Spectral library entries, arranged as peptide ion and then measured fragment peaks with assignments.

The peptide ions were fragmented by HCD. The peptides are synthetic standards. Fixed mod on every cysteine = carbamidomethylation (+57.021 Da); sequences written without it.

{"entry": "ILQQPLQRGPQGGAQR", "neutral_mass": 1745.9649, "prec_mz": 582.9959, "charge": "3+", "mz_array": [129.066, 129.102, 146.092, 175.119, 199.181, 227.175, 239.114, 240.097, 242.150, 257.124, 355.234, 370.208, 372.261, 422.234, 458.918, 463.749, 470.229, 483.294, 488.256, 495.927, 496.255, 501.603, 507.604, 527.779, 574.288, 574.789, 624.336, 632.847, 683.304, 687.871, 688.367, 696.876, 743.380, 743.884, 751.902, 752.395, 760.906, 770.391, 811.357, 817.449], "intensity_array": [125, 406, 251, 182, 1484, 809, 265, 388, 405, 676, 706, 224, 203, 745, 195, 310, 161, 243, 187, 275, 171, 1345, 129, 382, 136, 192, 409, 9999, 142, 366, 928, 3322, 157, 205, 269, 1250, 3806, 197, 352, 921], "assignment": ["GA internal", "", "", "y1", "a2", "b2", "", "", "LQ internal", "QQ internal", "b3", "LQQ internal", "", "", "", "y9^2", "", "b4", "y5", "", "", "", "y14^3", "y10^2", "", "", "y12-17^2", "y12^2", "", "", "y13-17^2", "y13^2", "", "", "", "y14-17^2", "y14^2", "y8", "", "y15^2"]}
Confidence: 0.99